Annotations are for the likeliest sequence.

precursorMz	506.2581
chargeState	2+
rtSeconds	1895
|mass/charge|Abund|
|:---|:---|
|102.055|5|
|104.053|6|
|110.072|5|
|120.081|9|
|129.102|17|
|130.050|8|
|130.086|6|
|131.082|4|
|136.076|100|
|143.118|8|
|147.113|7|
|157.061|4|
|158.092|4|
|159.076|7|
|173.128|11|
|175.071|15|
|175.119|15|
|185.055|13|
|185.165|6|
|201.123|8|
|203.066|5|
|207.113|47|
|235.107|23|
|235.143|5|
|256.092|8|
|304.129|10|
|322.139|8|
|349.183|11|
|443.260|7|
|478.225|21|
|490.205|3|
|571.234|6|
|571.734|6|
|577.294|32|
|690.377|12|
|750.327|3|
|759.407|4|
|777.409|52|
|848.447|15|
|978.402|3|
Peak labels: [(175.119, "y1"), (349.183, "y3"), (478.225, "y4"), (577.294, "y5"), (690.377, "y6"), (777.409, "y7"), (848.447, "y8"), (235.107, "b2"), (322.139, "b3"), (158.092, "y1-NH3"), (304.129, "b3-H2O"), (207.113, "a2"), (131.082, "int(AS-CO)"), (157.061, "int(SS-H2O)"), (159.076, "int(AS)"), (173.128, "int(SL-CO)"), (175.071, "int(SS)"), (201.123, "int(SL)"), (102.055, "immonium E"), (136.076, "immonium Y")]
Top candidate: YASLVESSR
P(correct): 0.99
Mods: none
Monoisotopic mass: 1010.5033 Da
Precursor mass error: -1.6 ppm
Intensity explained: 74%
From protein: Double parked, isoform A (dup, Q7JVY2)
Organism: Drosophila melanogaster

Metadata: Sample: Drosophila melanogaster. The enzyme used for digestion was trypsin. The spectra come from Q Exactive, and fragmentation was by HCD.